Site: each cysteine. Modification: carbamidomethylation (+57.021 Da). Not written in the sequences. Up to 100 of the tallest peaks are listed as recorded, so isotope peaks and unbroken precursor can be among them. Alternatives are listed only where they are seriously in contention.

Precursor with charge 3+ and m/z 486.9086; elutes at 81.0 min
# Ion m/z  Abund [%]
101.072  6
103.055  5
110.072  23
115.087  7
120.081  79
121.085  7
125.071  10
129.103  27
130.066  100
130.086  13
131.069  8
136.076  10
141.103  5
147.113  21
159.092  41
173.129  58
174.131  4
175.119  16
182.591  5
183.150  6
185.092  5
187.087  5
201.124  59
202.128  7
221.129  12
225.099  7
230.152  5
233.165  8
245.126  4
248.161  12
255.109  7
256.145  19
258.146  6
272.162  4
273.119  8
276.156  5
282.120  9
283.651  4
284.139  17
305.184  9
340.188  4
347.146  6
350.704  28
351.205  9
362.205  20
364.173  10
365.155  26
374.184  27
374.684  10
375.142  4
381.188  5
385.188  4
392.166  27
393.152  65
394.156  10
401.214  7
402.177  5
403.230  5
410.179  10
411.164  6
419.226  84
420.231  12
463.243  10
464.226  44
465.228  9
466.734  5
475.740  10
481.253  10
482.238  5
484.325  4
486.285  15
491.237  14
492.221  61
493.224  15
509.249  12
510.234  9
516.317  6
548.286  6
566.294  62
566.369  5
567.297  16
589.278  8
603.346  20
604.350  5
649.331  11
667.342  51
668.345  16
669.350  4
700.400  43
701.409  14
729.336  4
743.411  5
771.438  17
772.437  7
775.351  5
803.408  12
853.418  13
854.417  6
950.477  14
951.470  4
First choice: QSYNLWTFGGGTK
Est. probability: 90%
Calculated monoisotopic mass: 1457.6939 Da; Intensity explained: 39%; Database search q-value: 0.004; Measured neutral mass: 1457.704 Da
Marked peaks: 101.072 a(1), 120.081 immonium F, 121.085 immonium F isotope, 129.103 y(1)-H2O, 130.086 y(1)-NH3, 136.076 immonium Y, 147.113 y(1), 159.092 immonium W, 230.152 y(2)-H2O, 248.161 y(2), 273.119 GGGT internal, 283.651 y(6)++, 305.184 y(3), 362.205 y(4), 401.214 y(5)-H2O, 419.226 y(5), 420.231 y(5) isotope, 492.221 WTFG internal, 493.224 WTFG internal isotope, 548.286 y(6)-H2O, 566.294 y(6), 567.297 y(6) isotope, 649.331 y(7)-H2O, 667.342 y(7), 668.345 y(7) isotope, 669.350 y(7) 2nd isotope, 853.418 y(8), 854.417 y(8) isotope

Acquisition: Proteins were digested with trypsin. Tandem mass spectra were obtained on Q Exactive HF by means of HCD fragmentation.